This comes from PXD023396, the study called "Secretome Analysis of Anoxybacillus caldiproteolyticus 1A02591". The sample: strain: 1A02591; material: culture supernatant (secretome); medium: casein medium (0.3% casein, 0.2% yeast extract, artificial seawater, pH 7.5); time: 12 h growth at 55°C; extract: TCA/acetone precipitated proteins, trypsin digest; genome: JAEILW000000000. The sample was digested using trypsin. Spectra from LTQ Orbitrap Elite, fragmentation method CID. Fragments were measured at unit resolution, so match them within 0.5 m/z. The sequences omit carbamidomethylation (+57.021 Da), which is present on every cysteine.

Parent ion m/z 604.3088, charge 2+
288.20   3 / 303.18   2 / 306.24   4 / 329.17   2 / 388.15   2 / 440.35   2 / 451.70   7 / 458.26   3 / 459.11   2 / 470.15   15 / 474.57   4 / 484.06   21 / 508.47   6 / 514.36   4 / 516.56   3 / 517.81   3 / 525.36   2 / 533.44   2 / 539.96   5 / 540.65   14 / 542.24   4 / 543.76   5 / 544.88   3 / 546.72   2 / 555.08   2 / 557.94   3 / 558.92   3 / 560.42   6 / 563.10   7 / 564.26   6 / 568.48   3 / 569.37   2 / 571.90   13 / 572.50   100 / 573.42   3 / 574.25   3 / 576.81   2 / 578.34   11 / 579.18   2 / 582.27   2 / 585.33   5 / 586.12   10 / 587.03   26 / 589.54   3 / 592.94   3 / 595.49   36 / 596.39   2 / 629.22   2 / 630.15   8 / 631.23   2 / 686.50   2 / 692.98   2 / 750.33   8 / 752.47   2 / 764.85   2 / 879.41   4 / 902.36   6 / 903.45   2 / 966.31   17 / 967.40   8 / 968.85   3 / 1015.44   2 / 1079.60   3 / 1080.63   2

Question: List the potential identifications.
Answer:
1) KISEGDKM[Oxidation]AGR - 0.99

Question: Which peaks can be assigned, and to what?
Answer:
* 303.18 = y3
* 458.26 = b4
* 484.06 = y9²⁺
* 540.65 = y10²⁺
* 578.34 = y5
* 579.18 = y5 13C
* 595.49 = precursor-H2O²⁺
* 630.15 = b6
* 631.23 = b6 13C
* 750.33 = y7
* 879.41 = y8
* 966.31 = y9
* 967.40 = y9 13C
* 1079.60 = y10
* 1080.63 = y10 13C

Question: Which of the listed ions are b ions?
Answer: b4 and b6.

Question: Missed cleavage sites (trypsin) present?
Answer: The chain stayed uncut after K1 and K7, which makes 2.

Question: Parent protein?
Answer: DNA-directed RNA polymerase subunit beta (rpoB, A0A7W0BZG7), residues 918 to 928.